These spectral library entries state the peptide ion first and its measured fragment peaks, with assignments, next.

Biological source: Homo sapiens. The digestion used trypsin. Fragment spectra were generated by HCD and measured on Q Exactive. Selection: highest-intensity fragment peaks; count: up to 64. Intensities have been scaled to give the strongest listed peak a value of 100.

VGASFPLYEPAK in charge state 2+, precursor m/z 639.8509
(101.07; 16)
(102.06; 13) = Imm-E
(110.07; 21)
(120.08; 41) = Imm-F
(129.10; 42) = a2
(130.09; 12) = y1-NH3
(136.08; 37) = Imm-Y
(147.11; 24) = y1
(157.10; 35) = b2
(159.09; 32)
(173.13; 49)
(175.12; 17)
(183.11; 12)
(183.15; 11) = int(PL-CO)
(201.12; 16) = y2-NH3
(207.11; 13) = int(SF-CO)
(211.15; 10) = int(PL)
(211.97; 7)
(215.14; 19)
(216.10; 10) = int(GAS)
(217.14; 7)
(223.11; 31)
(228.14; 15) = b3
(235.11; 10) = int(SF)
(243.14; 13)
(249.16; 8)
(251.10; 17)
(258.15; 7)
(297.16; 10) = b4-H2O
(315.21; 39) = y3
(345.16; 11)
(373.19; 12)
(374.21; 9)
(380.15; 9)
(398.17; 7)
(409.23; 12) = y7++
(416.23; 7)
(426.24; 10) = y4-H2O
(444.24; 15) = y4
(497.24; 7)
(503.26; 15) = int(PLYE)
(529.31; 7)
(589.31; 8) = y5-H2O
(603.32; 8)
(607.32; 13) = y5
(647.36; 7)
(713.89; 11)
(720.39; 8) = y6
(760.35; 10)
(817.46; 100) = y7
(818.44; 30)
(908.43; 11)
(930.52; 9)
(964.58; 15)
(964.98; 10)
(965.46; 14)
(977.54; 9)
(1022.00; 11)
(1022.52; 10)
(1035.49; 8)
(1037.52; 7)
(1051.58; 14) = y9
(1179.62; 15) = y11
(1180.60; 8)
Chance of being right: 99%